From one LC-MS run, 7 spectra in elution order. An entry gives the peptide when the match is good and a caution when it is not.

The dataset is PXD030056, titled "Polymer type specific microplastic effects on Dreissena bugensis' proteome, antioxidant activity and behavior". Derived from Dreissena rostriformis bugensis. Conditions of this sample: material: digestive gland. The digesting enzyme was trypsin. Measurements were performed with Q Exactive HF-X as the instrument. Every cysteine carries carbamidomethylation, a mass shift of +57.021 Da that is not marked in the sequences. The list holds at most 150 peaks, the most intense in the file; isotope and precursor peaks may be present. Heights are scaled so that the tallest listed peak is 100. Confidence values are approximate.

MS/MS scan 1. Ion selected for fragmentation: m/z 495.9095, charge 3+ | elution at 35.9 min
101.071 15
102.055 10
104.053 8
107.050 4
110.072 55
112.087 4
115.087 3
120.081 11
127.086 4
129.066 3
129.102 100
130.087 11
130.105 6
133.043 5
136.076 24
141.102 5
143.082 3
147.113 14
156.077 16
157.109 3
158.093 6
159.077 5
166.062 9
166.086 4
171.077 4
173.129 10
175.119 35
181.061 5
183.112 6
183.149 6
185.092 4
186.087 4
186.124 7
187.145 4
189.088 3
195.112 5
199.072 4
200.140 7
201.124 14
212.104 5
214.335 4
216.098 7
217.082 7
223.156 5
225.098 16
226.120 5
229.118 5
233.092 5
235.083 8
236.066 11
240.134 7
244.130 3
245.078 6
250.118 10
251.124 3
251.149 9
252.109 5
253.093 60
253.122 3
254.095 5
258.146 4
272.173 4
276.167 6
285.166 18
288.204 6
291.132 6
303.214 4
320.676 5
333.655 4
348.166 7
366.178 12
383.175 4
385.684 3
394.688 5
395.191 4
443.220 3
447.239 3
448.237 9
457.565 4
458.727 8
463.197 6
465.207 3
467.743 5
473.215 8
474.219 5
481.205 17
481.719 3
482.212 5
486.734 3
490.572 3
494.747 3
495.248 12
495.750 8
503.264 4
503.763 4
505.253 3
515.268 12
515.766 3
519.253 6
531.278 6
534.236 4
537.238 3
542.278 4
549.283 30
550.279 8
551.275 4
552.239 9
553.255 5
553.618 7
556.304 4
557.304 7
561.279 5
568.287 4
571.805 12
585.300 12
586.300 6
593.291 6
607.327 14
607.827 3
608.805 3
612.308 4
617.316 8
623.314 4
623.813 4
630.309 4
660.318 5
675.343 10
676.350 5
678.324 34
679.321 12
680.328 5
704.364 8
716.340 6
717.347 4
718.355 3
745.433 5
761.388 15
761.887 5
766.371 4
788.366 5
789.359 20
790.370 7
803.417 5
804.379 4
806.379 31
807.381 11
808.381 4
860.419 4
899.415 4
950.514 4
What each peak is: no assignments
Possible identities: unassigned

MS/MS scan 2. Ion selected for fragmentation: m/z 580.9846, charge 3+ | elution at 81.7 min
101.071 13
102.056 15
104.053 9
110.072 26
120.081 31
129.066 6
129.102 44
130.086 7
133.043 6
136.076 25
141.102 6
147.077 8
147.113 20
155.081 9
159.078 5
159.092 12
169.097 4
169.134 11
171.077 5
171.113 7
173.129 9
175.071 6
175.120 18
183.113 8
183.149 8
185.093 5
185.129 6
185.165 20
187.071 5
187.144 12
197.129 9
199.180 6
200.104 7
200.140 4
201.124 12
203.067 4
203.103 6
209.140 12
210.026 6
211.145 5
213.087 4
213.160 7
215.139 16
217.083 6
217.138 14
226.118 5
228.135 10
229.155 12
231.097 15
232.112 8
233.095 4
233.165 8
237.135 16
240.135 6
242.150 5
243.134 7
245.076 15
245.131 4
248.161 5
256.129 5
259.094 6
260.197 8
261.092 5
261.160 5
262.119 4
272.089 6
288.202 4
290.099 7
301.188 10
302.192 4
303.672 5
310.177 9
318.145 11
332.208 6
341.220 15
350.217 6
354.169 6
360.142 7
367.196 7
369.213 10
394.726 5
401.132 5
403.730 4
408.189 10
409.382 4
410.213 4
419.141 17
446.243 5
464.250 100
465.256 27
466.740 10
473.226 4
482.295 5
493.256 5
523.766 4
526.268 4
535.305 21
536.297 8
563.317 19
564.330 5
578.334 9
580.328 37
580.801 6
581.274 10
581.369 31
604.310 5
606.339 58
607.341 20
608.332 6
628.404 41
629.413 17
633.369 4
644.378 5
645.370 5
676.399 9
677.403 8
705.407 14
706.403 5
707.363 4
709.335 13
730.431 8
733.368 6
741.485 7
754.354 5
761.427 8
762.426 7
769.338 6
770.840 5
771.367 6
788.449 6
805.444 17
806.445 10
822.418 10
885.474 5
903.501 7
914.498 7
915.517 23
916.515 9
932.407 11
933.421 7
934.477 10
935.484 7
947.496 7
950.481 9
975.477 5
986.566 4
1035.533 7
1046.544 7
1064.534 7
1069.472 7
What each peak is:
y1 +K: 147.113
y2 +Y: 310.177
y3 +G: 367.196
y4 +P: 464.250
y5 +V: 563.317
y6 +I: 676.399
y7 +E: 805.444
y8 +E: 934.477
y9 +T: 1035.533
b2 +HV: 237.135
b3 +I: 350.217
b6 +GGA: 535.305
b7 +A: 606.339
b7^2+: 303.672
b8 +V: 705.407
b9^2+ +T: 403.730
b11 +EE: 1064.534
y1-H2O: 129.102
y1-NH3: 130.086
y2-NH3^2+: 147.077
b3-H2O: 332.208
b5-H2O: 446.243
b9-H2O: 788.449
b9-H2O^2+: 394.726
b11-H2O^2+: 523.766
a2: 209.140
a8: 677.403
int(GAA): 200.104
int(IGG): 228.135
int(AAV): 242.150
int(PGY): 318.145
int(TEE): 360.142
int(TEEI): 473.226
Imm-E: 102.056
Imm-H: 110.072
Imm-Y: 136.076
y4 M+1: 465.256
b7 M+1: 607.341
y7 M+1: 806.445
y8 M+1: 935.484
Possible identities:
- HVIGGAAVTEEIVPGYK isolated at M+1 - 99%

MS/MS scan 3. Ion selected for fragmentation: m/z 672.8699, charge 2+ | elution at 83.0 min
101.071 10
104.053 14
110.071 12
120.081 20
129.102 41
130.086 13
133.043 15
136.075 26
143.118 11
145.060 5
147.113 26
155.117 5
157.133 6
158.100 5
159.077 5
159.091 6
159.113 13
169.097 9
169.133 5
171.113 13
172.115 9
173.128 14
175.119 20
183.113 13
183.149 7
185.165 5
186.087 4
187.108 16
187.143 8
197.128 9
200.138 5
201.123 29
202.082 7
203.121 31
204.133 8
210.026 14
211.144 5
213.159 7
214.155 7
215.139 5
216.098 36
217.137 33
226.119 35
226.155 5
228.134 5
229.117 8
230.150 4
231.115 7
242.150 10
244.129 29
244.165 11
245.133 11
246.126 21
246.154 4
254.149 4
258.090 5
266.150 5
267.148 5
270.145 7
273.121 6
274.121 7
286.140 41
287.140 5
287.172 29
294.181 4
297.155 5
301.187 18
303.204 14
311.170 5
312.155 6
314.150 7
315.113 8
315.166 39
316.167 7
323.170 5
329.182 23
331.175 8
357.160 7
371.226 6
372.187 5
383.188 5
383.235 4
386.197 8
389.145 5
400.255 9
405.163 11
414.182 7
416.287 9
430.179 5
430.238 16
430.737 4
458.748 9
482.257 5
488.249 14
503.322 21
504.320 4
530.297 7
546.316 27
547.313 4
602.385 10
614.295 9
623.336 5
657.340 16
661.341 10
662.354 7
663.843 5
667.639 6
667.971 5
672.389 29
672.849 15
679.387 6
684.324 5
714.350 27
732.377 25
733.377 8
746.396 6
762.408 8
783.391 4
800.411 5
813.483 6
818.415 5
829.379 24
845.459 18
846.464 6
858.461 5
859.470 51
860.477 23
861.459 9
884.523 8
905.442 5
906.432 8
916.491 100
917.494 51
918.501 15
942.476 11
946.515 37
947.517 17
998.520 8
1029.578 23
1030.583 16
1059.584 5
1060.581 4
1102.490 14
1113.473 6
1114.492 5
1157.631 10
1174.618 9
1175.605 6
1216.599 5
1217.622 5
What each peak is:
y1 +K: 147.113
y3 +GV: 303.204
y4 +L: 416.287
y5 +S: 503.322
y6 +V: 602.385
y7 +C: 762.408
y8 +P: 859.470
y8^2+: 430.238
y9 +G: 916.491
y9^2+: 458.748
y10 +I: 1029.578
y12 +GA: 1157.631
b2 +VS: 187.108
b3 +G: 244.129
b4 +A: 315.166
y1-H2O: 129.102
y1-NH3: 130.086
b2-H2O: 169.097
b3-H2O: 226.119
b4-H2O: 297.155
a2: 159.113
a4: 287.172
int(SGA): 216.098
int(GAI): 242.150
int(GPC): 315.113
int(SGAI): 329.182
int(PCV): 357.160
int(GPCV): 414.182
int(PCVSLG): 614.295
Imm-C(cam): 133.043
b3 M+1: 245.133
b4 M+1: 316.167
y8^2+ M+1: 430.737
y5 M+1: 504.320
y8 M+1: 860.477
y9 M+1: 917.494
y9 M+2: 918.501
y10 M+1: 1030.583
Possible identities:
- VSGAIGPCVSLGVK isolated at M+1 - 99%

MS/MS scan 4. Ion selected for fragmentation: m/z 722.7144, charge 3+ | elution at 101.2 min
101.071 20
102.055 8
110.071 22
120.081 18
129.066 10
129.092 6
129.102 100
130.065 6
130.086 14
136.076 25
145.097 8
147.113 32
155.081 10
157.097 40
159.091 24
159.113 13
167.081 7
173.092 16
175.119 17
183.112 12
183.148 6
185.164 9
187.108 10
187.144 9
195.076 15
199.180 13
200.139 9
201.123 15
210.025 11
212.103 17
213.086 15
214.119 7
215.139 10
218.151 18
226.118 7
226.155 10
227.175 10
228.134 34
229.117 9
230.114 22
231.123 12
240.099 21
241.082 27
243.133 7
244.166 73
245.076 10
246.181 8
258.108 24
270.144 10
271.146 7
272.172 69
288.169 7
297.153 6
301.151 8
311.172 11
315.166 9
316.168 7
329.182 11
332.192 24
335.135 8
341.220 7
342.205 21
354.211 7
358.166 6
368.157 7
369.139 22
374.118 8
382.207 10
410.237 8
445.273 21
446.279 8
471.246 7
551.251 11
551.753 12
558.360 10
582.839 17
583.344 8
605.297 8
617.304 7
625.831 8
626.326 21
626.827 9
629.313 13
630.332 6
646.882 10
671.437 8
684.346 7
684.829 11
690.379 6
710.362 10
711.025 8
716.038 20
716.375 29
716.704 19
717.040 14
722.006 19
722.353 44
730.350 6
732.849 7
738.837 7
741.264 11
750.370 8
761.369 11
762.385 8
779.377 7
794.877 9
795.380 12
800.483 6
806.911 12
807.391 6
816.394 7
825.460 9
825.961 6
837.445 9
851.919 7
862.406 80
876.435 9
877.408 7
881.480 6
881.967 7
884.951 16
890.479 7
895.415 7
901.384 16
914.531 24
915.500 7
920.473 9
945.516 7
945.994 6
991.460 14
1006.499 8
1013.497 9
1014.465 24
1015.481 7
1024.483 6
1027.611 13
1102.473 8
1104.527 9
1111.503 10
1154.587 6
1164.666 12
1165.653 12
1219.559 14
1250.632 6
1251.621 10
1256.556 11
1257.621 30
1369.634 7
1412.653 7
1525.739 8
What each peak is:
y1 +K: 147.113
y2 +A: 218.151
y3 +N: 332.192
y4 +L: 445.273
y5 +I: 558.360
y6 +L: 671.437
y7 +E: 800.483
y8 +N: 914.531
y9 +L: 1027.611
y10 +H: 1164.666
y10^2+: 582.839
y11^2+ +K: 646.882
y14^2+ +DEI: 825.460
b2 +QE: 258.108
y1-H2O: 129.102
y1-NH3: 130.086
y2-H2O: 200.139
y2-NH3: 201.123
y3-NH3: 315.166
y15-NH3^2+: 881.480
y16-NH3^2+: 945.516
b2-H2O: 240.099
b2-NH3: 241.082
b3-H2O: 368.157
b3-NH3: 369.139
b6-H2O: 741.264
b12-NH3^2+: 738.837
b13-H2O^2+: 794.877
b13-NH3^2+: 795.380
b14-NH3^2+: 851.919
a1: 101.071
a2: 230.114
a3: 358.166
p-H2O^3+: 716.038
p-NH3^3+: 716.375
int(ILN): 341.220
int(EDE): 374.118
Imm-E: 102.055
Imm-H: 110.071
y4 M+1: 446.279
y10^2+ M+1: 583.344
p-NH3^3+ M+1: 716.704
p-NH3^3+ M+2: 717.040
y14^2+ M+1: 825.961
Possible identities:
- QEQEDEIKHLNELILNAK isolated at M+2 - 99%

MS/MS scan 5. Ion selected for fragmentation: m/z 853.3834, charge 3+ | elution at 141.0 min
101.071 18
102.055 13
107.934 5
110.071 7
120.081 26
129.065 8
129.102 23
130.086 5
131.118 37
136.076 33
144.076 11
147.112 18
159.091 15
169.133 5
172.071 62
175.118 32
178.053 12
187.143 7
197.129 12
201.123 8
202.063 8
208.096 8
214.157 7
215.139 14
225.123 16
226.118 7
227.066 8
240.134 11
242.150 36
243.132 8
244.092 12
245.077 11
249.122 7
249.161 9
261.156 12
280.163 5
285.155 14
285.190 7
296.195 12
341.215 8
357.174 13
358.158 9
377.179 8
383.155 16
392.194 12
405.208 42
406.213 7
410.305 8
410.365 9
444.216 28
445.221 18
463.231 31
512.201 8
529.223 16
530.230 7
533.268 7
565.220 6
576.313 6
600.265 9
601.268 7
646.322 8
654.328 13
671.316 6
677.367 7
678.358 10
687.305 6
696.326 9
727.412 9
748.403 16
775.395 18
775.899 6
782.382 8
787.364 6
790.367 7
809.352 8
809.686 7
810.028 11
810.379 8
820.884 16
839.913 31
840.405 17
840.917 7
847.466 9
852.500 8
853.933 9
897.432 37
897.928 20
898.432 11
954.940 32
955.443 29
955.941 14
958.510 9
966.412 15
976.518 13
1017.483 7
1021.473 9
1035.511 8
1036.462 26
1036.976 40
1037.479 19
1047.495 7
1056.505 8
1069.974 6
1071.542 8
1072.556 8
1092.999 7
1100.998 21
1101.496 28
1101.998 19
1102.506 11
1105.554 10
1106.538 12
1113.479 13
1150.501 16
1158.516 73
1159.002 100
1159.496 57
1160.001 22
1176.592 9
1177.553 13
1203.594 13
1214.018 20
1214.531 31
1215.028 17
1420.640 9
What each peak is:
y1 +R: 175.118
y3 +TE: 405.208
y10^2+: 654.328
y12^2+ +LE: 775.395
y13^2+ +E: 839.913
y14^2+ +D: 897.432
y15^2+ +D: 954.940
y16^2+ +Y: 1036.462
y17^2+ +E: 1100.998
y18^2+ +D: 1158.516
b2 +LQ: 242.150
b3 +D: 357.174
y9-NH3: 1177.553
y19-NH3^2+: 1214.018
b2-NH3: 225.123
a2: 214.157
int(DEL): 358.158
Imm-Q: 101.071
Imm-E: 102.055
Imm-F: 120.081
Imm-Y: 136.076
y3 M+1: 406.213
y12^2+ M+1: 775.899
y14^2+ M+1: 897.928
y14^2+ M+2: 898.432
y15^2+ M+1: 955.443
y15^2+ M+2: 955.941
y17^2+ M+1: 1101.496
y17^2+ M+2: 1101.998
y17^2+ M+3: 1102.506
Possible identities:
- LQDEYDDELEIIREEFDTER isolated at M+1 - 85%

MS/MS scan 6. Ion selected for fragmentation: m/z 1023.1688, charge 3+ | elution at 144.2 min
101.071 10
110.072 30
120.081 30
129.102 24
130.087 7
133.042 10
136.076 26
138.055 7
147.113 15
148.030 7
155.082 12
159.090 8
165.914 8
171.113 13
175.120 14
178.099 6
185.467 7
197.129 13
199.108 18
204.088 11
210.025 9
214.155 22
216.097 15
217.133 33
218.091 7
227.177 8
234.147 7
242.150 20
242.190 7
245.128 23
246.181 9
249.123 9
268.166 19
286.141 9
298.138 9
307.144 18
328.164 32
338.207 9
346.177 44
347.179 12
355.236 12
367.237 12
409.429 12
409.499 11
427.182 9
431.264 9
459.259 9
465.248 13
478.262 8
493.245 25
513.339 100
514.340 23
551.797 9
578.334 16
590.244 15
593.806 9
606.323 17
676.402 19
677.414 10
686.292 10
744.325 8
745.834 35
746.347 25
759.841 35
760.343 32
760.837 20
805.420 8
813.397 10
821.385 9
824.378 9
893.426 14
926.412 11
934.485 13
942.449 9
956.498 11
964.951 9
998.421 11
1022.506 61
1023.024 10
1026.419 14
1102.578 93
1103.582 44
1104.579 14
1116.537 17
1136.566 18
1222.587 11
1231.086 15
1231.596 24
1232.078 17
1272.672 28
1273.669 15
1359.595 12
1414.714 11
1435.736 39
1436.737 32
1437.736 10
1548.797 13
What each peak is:
y1 +K: 147.113
y2 +V: 246.181
y5 +PGL: 513.339
y6 +Y: 676.402
y8 +EE: 934.485
y10 +PA: 1102.578
y10^2+: 551.797
y12 +GL: 1272.672
y13 +Y: 1435.736
y23^2+: 1231.086
b2 +FP: 245.128
b3 +T: 346.177
b4 +F: 493.245
b5 +I: 606.323
b14^2+: 759.841
b17^2+ +IYG: 926.412
y1-H2O: 129.102
y1-NH3: 130.087
y23-NH3^2+: 1222.587
b3-H2O: 328.164
a2: 217.133
a4: 465.248
a5: 578.334
int(PG): 155.082
int(GL): 171.113
int(PT): 199.108
int(TF): 249.123
int(GLP): 268.166
int(PAE): 298.138
int(PAEE): 427.182
int(PTFI): 459.259
int(PAEEY): 590.244
Imm-H: 110.072
Imm-F: 120.081
Imm-Y: 136.076
b3 M+1: 347.179
y5 M+1: 514.340
b14^2+ M+1: 760.343
y10 M+1: 1103.582
y10 M+2: 1104.579
y23^2+ M+1: 1231.596
y12 M+1: 1273.669
y13 M+1: 1436.737
y13 M+2: 1437.736
Possible identities:
- FPTFITENAMGDGHIYGLPAEEYPGLVK isolated at M+1 - 98%

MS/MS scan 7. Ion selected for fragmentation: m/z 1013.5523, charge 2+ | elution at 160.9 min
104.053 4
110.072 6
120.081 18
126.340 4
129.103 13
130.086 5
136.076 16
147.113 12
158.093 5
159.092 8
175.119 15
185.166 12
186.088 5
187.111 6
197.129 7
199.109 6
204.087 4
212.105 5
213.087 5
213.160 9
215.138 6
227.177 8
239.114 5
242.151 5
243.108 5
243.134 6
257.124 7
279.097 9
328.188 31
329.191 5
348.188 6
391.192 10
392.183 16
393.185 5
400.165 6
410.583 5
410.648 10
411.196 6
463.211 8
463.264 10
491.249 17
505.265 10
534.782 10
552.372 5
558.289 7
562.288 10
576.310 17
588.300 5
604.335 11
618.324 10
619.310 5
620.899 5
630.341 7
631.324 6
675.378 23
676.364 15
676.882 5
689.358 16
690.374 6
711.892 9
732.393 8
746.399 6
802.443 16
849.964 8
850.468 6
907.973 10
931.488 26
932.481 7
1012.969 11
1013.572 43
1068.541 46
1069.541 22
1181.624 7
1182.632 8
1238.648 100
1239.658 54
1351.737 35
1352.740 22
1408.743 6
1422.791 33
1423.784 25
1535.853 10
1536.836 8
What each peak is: no assignments
Possible identities: unidentified